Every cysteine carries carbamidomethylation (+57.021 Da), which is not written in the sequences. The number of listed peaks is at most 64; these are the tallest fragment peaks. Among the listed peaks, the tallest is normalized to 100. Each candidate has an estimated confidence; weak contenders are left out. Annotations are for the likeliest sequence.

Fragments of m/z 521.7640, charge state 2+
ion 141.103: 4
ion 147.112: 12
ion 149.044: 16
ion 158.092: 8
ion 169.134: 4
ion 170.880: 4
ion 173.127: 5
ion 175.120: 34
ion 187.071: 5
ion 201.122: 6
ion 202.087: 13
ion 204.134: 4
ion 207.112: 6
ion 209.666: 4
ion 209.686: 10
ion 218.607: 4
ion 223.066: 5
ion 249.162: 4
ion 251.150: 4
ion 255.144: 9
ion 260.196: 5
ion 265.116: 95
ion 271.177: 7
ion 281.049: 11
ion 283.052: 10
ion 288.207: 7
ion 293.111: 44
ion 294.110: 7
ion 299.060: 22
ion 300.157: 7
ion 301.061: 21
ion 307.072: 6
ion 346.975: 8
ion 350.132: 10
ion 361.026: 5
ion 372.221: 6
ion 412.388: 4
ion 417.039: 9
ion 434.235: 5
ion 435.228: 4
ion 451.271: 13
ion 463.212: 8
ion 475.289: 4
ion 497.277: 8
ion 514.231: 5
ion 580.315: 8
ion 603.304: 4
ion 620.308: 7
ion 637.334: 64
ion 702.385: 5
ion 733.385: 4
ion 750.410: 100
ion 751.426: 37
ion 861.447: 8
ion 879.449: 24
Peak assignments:
  175.120 y1 +R
  288.207 y2 +I
  451.271 y3 +Y
  580.315 y4 +E
  637.334 y5 +G
  750.410 y6 +L
  879.449 y7 +E
  293.111 b2 +YE
  463.212 b4 +LG
  158.092 y1-NH3
  271.177 y2-NH3
  434.235 y3-NH3
  620.308 y5-NH3
  733.385 y6-NH3
  861.447 y7-H2O
  265.116 a2
  435.228 a4
  187.071 int. GE
  300.157 int. ELG
Call: YELGEYIR
Posterior probability: 99%
PTMs: none
Elemental formula: C48H71N11O15
Precursor mass error: +0.3 ppm
Cleavages seen: 7 of 7
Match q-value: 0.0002
Protein: Prostatic acid phosphatase (ACP3, P15309)
Protein's organism: Homo sapiens
Neutral mass: 1041.513 Da
Termini: one end was not made by the enzyme
Order not fixed by the main ion series: none

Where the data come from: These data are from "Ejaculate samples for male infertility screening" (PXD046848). The sample comes from Homo sapiens. Sample conditions: material: seminal plasma; clinical group: healthy normozoospermic fertile. Cleavage enzyme: trypsin. For these measurements the instrument was Q Exactive HF.